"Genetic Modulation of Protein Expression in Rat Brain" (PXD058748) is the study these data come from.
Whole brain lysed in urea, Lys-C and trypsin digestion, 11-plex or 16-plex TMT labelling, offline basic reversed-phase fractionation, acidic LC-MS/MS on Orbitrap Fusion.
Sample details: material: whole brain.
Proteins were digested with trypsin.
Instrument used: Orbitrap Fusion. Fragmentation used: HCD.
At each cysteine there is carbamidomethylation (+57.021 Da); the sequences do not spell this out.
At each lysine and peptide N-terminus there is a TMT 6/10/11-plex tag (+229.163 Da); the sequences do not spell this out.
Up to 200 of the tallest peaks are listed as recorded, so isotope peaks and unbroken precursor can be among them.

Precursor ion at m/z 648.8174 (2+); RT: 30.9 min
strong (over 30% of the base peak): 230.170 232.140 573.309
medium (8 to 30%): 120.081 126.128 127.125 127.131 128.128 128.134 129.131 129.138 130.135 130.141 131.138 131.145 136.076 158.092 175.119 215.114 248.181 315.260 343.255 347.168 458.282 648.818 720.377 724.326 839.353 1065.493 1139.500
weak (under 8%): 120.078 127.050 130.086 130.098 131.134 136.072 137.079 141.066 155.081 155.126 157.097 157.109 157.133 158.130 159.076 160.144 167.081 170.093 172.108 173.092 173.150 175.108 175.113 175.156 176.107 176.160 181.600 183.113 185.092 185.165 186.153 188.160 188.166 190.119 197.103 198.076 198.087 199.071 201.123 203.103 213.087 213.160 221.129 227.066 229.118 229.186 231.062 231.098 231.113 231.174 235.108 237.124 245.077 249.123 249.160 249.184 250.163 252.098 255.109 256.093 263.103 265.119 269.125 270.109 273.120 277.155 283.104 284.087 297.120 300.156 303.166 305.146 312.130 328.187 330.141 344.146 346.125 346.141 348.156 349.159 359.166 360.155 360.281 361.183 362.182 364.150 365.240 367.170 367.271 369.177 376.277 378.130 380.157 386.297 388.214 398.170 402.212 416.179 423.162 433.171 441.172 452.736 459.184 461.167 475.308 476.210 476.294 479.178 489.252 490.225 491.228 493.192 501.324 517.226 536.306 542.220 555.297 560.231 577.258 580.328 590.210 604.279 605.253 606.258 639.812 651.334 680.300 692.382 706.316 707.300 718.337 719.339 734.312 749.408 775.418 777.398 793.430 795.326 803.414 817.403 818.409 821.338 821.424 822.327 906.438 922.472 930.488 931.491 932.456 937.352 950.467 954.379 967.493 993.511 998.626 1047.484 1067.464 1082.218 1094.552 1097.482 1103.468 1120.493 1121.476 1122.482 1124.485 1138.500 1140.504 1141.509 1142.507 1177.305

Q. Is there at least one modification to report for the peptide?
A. The answer is no.

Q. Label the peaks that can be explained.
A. y1 +R at 175.119, y2 +G at 232.140, y3 +D at 347.168, y4 +E at 476.210, y5 +T at 577.258, y6 +F at 724.326, y7 +D at 839.353, y8 +D at 954.379, b1 +L at 343.255, b2 +D at 458.282, b3 +D at 573.309, b4 +F at 720.377, b5 +T at 821.424, b6 +E at 950.467, b7 +D at 1065.493, y1-H2O at 157.109, y1-NH3 at 158.092, y2-NH3 at 215.114, y3-NH3 at 330.141, y4-NH3 at 459.184, y5-NH3 at 560.231, y6-H2O at 706.316, y6-NH3 at 707.300, y7-H2O at 821.338, y7-NH3 at 822.327, y8-NH3 at 937.352, b3-H2O at 555.297, b5-H2O at 803.414, b6-H2O at 932.456, b7-H2O at 1047.484, a1 at 315.260, a4 at 692.382, a5 at 793.430, a6 at 922.472, prec-H2O++ at 639.812, prec++ at 648.818, int TE-CO at 203.103, int TE-H2O at 213.087, int FT-CO at 221.129, int ED-H2O at 227.066, int DD at 231.062, int TE at 231.098, int FT-H2O at 231.113, int DF-CO at 235.108, int ED at 245.077, int FT at 249.123, int DF at 263.103, int TED at 346.125, int DFT-H2O at 346.141, int DFT at 364.150, int DDF at 378.130, int DDFT at 479.178, int DFTE at 493.192, immonium F at 120.081, intact tag at 230.170, reporter ion at 126.128, reporter ion at 127.125, reporter ion at 127.131, reporter ion at 128.128, reporter ion at 128.134, reporter ion at 129.131, reporter ion at 129.138, reporter ion at 130.135, reporter ion at 130.141, reporter ion at 131.134, reporter ion at 131.138, reporter ion at 131.145

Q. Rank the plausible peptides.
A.
- LDDFTEDGR (99%)

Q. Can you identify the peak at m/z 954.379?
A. The peak at m/z 954.379 comes from y8, that is, the last 8 residues (DDFTEDGR), charge 1+.